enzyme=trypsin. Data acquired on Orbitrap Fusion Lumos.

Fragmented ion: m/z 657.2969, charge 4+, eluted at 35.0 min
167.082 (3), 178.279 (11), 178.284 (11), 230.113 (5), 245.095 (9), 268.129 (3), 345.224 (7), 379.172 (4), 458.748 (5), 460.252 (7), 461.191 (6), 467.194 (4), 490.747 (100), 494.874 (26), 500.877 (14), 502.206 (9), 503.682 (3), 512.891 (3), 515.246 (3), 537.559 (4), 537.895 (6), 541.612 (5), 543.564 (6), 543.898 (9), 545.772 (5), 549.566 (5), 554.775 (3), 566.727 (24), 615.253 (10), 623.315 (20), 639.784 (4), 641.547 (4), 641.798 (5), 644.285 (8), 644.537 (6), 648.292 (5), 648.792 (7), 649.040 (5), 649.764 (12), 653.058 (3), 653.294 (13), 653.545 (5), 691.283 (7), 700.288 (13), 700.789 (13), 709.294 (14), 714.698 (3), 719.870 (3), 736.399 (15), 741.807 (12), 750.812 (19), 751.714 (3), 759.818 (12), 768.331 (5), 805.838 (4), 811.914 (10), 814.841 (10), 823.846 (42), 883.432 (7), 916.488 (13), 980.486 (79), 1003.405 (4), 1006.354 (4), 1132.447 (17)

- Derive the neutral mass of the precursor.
  From (m/z − 1.00728) × 4 we get 2625.158 Da.

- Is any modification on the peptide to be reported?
  Yes. What should be reported: oxidation on M16.

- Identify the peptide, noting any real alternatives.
  RYGHNEMDEPSTTQPM[+15.9949]LYDAVR
Confidence in the match: 99%

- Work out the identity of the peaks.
  345.224 = y3; 460.252 = y4; 623.315 = y5; 736.399 = y6; 883.432 = y7; 980.486 = y8; 490.747 = y8²⁺; 554.775 = y9²⁺; 379.172 = b6²⁺; 1003.405 = b8; 502.206 = b8²⁺; 1132.447 = b9; 566.727 = b9²⁺; 615.253 = b10²⁺; 709.294 = b12²⁺; 759.818 = b13²⁺; 823.846 = b14²⁺; 549.566 = b14³⁺; 916.488 = y8-CH4SO; 458.748 = y8-CH4SO²⁺; 545.772 = y9-H2O²⁺; 649.764 = b11-H2O²⁺; 700.288 = b12-H2O²⁺; 750.812 = b13-H2O²⁺; 814.841 = b14-H2O²⁺; 230.113 = int TQ; 245.095 = int PM[+15.9949]; 515.246 = int PSTTQ; 700.789 = b12-H2O²⁺ M+1

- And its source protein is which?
  2-oxoglutarate dehydrogenase E1 component (odhA, P23129), residues 462 to 483.

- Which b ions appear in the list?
  b6, b8, b9, b10, b12, b13 and b14.

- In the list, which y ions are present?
  y3, y4, y5, y6, y7, y8 and y9.